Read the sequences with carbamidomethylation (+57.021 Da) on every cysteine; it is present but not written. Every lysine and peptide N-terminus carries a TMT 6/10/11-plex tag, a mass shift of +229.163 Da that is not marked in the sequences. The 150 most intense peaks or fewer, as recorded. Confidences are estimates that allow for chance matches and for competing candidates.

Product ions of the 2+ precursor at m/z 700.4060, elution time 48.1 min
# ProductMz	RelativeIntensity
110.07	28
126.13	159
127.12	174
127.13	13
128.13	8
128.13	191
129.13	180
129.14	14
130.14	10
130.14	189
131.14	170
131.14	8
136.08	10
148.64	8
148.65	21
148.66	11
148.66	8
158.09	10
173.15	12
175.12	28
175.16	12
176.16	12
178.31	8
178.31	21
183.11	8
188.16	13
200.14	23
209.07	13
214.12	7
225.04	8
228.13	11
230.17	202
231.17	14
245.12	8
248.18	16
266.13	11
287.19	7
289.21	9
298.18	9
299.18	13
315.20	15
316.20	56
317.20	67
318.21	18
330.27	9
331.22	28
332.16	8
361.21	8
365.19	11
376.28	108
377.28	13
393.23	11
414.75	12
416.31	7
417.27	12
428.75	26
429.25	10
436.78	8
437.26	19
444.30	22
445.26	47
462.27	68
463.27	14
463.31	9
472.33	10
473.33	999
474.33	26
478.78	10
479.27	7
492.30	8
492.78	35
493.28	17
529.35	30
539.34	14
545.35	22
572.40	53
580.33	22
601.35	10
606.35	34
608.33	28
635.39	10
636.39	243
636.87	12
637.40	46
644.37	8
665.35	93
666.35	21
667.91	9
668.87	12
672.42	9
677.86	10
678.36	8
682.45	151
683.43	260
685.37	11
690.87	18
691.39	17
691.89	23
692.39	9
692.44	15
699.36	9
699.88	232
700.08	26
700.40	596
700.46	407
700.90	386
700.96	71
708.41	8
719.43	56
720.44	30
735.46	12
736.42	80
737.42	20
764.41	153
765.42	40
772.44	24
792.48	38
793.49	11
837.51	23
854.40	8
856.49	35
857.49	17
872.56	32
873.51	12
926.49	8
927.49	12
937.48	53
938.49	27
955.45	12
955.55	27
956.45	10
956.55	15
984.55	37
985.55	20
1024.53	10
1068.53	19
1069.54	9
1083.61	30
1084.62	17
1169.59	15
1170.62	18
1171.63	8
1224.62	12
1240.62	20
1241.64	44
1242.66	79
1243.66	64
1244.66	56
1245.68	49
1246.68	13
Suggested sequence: SQYGVPYK
How sure: 99%
PTMs: only the fixed ones; Molecular formula: C60[13C]8H104N12[15N]2O17; Theoretical neutral mass: 1398.7913 Da; Mass error: +4.4 ppm; Matched intensity: 46%; Bond coverage: 7 of 7; Precursor neutral mass: 1398.797 Da; Order not fixed by the main ion series: none
Explained peaks: reporter = 126.13; reporter = 127.12; reporter = 127.13; reporter = 128.13; reporter = 128.13; reporter = 129.13; reporter = 129.14; reporter = 130.14; reporter = 130.14; reporter = 131.14; reporter = 131.14; immonium Y = 136.08; intact tag = 230.17; intact tag isotope = 231.17; a1 = 289.21; b1 = 317.20; y1 = 376.28; y1 isotope = 377.28; a2 = 417.27; b2 = 445.26; y2 = 539.34; a3 = 580.33; b3 = 608.33; y3 = 636.39; y3 isotope = 637.40; b4 = 665.35; b4 isotope = 666.35; precursor-NH3++ = 691.89; precursor-NH3++ isotope = 692.39; precursor++ = 700.40; precursor++ isotope = 700.90; y4 = 735.46; a5 = 736.42; a5 isotope = 737.42; b5 = 764.41; b5 isotope = 765.42; y5 = 792.48; y5 isotope = 793.49; y6 = 955.55; y6 isotope = 956.55; b7 = 1024.53; y7 = 1083.61; y7 isotope = 1084.62
Apparently also in the isolation window: TITYNDLSSR/2 at m/z 699.88, with y1 = 175.12; b2 = 444.30; y4 = 462.27; b3 = 545.35; b4 = 708.41; y7 = 854.40; b6 = 937.48; y8 = 955.45; y9 = 1068.53

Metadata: Sample source (organism): Arabidopsis thaliana. The sample: strain: Col-4; material: seedlings; genotype: wild type; medium: half-strength Murashige and Skoog, 1% sucrose, agar; fraction: 5. Peptides were produced with trypsin as the protease. The fragmentation method was HCD, and the measurements were made on Orbitrap Fusion Lumos.